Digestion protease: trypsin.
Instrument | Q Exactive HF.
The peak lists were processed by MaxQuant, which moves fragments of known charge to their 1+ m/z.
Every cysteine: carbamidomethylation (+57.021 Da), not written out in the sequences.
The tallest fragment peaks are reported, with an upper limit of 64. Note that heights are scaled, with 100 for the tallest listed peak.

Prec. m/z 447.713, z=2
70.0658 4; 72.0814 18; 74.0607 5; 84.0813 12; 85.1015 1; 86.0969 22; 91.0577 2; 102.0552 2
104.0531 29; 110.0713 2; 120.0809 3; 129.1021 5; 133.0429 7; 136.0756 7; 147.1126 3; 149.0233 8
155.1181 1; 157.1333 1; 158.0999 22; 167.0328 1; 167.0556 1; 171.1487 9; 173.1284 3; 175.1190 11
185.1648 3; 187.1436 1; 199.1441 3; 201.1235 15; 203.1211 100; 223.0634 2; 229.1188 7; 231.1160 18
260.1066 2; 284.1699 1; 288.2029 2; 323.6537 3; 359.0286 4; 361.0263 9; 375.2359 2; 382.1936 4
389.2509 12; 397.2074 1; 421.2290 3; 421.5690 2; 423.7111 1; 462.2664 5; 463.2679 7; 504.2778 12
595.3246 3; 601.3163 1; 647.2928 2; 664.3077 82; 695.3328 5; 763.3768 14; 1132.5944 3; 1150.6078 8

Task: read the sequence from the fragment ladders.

Precursor: m/z 447.713; charge: 2+; neutral mass: 893.411 Da.

The y ions, taken from the C-terminus, build up from water plus a proton (19.018):
y1 175.1190: +156.1012 = R
y2 288.2029: +113.0839 = L/I
y3 389.2509: +101.0480 = T
y4 504.2778: +115.0269 = D
y5 664.3077: +160.0299 = C(+57.02)
y6 763.3768: +99.0691 = V
From the last y ion up to MH+: 131.04 = M

The matched peptide is MVCDTLR, calculated mass 893.410 Da. The masses do not tell L from I, so that choice is not read from the ladders.

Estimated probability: 0.99
Annotated peaks:
y1 175.1190
y2 288.2029
y3 389.2509
y4 504.2778
y5 664.3077
y6 763.3768
y6++ 382.1936
b2 231.1160
y5-H2O++ 323.6537
a2 203.1211
int(VC) 260.1066
immonium V 72.0814
immonium T 74.0607
immonium L/I 86.0969
immonium M 104.0531
immonium C(cam) 133.0429